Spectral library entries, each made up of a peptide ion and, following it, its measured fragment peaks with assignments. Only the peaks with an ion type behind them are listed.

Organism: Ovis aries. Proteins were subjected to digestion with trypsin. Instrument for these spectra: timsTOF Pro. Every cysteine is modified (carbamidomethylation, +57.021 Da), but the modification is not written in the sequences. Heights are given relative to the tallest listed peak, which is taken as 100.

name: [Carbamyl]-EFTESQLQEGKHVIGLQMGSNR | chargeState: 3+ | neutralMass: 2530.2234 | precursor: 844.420
#Ion m/z	relative abundance	Ion
421.171	47	b(3)
433.213	49	y(4)
532.204	38	b(4)-H2O
564.258	49	y(5)
670.368	39	y(12)^2
692.321	39	y(6)
698.872	74	y(13)^2
704.355	44	y(19)^3
729.336	72	b(12)^2
770.355	54	b(13)-NH3^2
787.067	68	y(21)^3
838.741	85	precursor-NH3^3
862.431	44	y(8)
883.956	83	y(16)^2
975.493	86	y(9)
1047.514	53	y(19)-NH3^2
1106.570	100	y(20)^2
1180.095	61	y(21)^2
//
Match confidence: strong, 85%